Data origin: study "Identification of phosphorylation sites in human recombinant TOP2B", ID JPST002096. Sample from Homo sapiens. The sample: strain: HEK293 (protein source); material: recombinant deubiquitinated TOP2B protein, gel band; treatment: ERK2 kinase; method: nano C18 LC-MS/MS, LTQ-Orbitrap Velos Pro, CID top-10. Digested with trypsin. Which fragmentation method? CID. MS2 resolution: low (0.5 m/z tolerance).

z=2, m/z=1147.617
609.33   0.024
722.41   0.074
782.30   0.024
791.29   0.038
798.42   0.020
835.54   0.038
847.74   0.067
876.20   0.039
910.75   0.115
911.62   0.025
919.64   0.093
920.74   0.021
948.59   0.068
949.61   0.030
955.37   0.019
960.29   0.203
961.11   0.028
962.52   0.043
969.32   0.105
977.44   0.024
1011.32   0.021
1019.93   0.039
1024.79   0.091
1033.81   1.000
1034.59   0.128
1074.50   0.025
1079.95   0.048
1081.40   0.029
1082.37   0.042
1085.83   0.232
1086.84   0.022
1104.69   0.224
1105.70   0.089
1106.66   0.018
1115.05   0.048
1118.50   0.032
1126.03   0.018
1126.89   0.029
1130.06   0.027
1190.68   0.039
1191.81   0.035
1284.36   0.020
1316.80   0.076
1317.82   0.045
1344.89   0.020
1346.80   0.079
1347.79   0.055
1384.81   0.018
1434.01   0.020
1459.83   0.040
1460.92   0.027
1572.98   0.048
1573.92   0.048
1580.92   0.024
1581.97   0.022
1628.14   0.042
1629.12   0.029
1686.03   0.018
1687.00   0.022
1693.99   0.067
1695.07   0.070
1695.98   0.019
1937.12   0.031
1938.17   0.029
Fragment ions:
mz,ion
609.33,b5
722.41,b6
835.54,b7
910.75,b16-H2O(2+)
919.64,b16(2+)
948.59,b8
949.61,b8 isotope
960.29,b17-H2O(2+)
969.32,b17(2+)
1104.69,b9
1105.70,b9 isotope
1190.68,y11
1191.81,y11 isotope
1316.80,b11
1317.82,b11 isotope
1346.80,y12
1347.79,y12 isotope
1459.83,y13
1460.92,y13 isotope
1572.98,y14
1573.92,y14 isotope
1580.92,b13
1581.97,b13 isotope
1686.03,y15
1687.00,y15 isotope
1693.99,b14
1695.07,b14 isotope
1937.12,b17
1938.17,b17 isotope
Interpretation: TQLEHILLRPDTYIGSVEPL
Reliability: 99%
Close rivals: none
Modified residues: none; Monoisotopic mass: 2293.2318 Da; Cleavages seen: 10 of 19; Source protein: DNA topoisomerase 2-beta (TOP2B, Q02880); Residues: 59-78; Precursor neutral mass: 2293.219 Da